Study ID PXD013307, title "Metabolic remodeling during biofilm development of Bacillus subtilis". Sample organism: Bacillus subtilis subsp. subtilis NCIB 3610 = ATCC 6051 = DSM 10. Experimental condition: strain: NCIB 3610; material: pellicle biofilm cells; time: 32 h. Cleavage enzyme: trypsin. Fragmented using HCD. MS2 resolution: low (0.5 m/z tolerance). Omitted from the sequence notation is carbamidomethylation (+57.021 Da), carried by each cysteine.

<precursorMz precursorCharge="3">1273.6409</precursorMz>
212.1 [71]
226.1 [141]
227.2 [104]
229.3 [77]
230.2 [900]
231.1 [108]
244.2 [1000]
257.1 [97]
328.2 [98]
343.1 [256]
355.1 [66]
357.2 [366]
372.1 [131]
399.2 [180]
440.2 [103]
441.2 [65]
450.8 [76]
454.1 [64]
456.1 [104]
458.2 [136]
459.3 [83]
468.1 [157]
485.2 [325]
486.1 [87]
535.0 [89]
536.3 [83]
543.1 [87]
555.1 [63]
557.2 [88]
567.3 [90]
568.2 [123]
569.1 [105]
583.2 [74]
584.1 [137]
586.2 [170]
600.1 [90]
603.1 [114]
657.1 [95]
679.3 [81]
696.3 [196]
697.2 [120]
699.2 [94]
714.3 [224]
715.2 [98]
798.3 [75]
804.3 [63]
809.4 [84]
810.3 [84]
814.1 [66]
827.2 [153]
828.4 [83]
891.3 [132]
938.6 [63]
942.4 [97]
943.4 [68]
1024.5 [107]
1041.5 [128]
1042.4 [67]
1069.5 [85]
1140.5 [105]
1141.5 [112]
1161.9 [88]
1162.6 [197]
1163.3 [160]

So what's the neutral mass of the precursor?
A neutral mass of 3817.901 Da follows from (m/z − 1.00728) × 3.

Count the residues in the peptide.
33 residues long.

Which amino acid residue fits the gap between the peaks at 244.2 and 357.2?
The gap equals 113.0 and corresponds to leucine or isoleucine (L/I), which has a residue mass of 113.1.

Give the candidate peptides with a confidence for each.
TQIDQQIDVVPVSDFTQYDHVLDTAVSFNWIPK, 99%

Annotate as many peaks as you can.
b2-H2O = 212.1, b2 = 230.2, y2 = 244.2, b3 = 343.1, y3 = 357.2, b4-H2O = 440.2, b4 = 458.2, b5-H2O = 568.2, b5 = 586.2, b6-H2O = 696.3, b6 = 714.3, b6 M+1 = 715.2, b7-H2O = 809.4, y14^2 = 814.1, y7 = 891.3, b8 = 942.4, b8 M+1 = 943.4, b9-NH3 = 1024.5, b9 = 1041.5, b9 M+1 = 1042.4, b10 = 1140.5, y19^2 = 1141.5, y10 = 1162.6

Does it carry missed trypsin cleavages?
None present.

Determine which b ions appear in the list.
b2, b3, b4, b5, b6, b8, b9 and b10.